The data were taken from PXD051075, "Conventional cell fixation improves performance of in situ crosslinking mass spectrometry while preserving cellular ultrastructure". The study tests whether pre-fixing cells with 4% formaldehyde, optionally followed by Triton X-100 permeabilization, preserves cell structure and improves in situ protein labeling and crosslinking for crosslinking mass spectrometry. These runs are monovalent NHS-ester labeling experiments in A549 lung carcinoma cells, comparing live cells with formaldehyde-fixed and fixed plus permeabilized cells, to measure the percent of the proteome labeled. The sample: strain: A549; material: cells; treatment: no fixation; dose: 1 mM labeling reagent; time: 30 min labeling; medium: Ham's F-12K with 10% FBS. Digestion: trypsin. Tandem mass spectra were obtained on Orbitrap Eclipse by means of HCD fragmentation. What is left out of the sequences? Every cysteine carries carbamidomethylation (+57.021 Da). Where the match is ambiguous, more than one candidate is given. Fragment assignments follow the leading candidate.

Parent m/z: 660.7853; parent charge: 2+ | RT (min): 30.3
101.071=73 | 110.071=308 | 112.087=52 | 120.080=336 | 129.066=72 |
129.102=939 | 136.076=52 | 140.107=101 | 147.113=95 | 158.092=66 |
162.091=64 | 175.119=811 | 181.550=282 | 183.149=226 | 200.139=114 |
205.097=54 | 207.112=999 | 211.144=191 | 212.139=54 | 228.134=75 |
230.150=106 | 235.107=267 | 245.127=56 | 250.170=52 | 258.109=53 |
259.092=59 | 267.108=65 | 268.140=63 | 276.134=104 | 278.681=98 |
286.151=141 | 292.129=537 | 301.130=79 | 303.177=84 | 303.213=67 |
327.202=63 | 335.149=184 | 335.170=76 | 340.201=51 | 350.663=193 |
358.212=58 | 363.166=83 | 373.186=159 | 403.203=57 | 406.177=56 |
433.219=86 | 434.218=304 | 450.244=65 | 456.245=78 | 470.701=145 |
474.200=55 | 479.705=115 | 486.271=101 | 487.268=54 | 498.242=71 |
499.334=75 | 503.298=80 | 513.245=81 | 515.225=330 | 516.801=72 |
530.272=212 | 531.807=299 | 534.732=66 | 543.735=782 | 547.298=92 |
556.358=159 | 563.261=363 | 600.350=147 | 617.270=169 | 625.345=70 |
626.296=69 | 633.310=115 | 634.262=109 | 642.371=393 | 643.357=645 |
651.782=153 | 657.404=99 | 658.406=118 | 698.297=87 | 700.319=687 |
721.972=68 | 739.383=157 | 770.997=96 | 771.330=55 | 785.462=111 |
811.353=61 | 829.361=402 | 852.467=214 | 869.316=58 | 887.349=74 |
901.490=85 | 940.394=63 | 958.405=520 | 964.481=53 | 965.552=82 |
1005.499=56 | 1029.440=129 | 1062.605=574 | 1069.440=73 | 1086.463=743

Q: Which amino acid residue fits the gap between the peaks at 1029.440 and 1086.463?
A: The spacing comes out at 57.023. That corresponds to glycine (G), residue mass 57.021.

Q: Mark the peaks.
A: 101.071 internal GA-28 | 110.071 immonium H | 112.087 immonium R-17 | 120.080 immonium F | 129.066 internal GA | 158.092 y1-17 | 175.119 y1 | 205.097 internal FG | 207.112 a2 | 235.107 b2 | 258.109 internal GAE | 259.092 internal EE | 267.108 internal EH | 276.134 internal FGA | 292.129 b3 | 335.149 y2 | 335.170 a4 | 350.663 y5^2 | 363.166 b4 | 406.177 y6-18^2 | 434.218 y3 | 470.701 y7-18^2 | 474.200 b5-18 | 479.705 y7^2 | 515.225 y8^2 | 534.732 y9-18^2 | 543.735 y9^2 | 563.261 y4 | 617.270 y10^2 | 651.782 p-18^2 | 700.319 y5 | 811.353 y6-18 | 829.361 y6 | 887.349 b8 | 940.394 y7-18 | 958.405 y7 | 1029.440 y8 | 1069.440 y9-17 | 1086.463 y9

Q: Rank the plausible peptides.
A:
1. SFGAEEHEVCR [confident, 99%]
Probably mixed in: MKPILLQGHER, 2+, precursor 661.37. Ions: 498.242 y4 | 626.296 y5 | 739.383 y6 | 852.467 y7 | 965.552 y8 | 1062.605 y9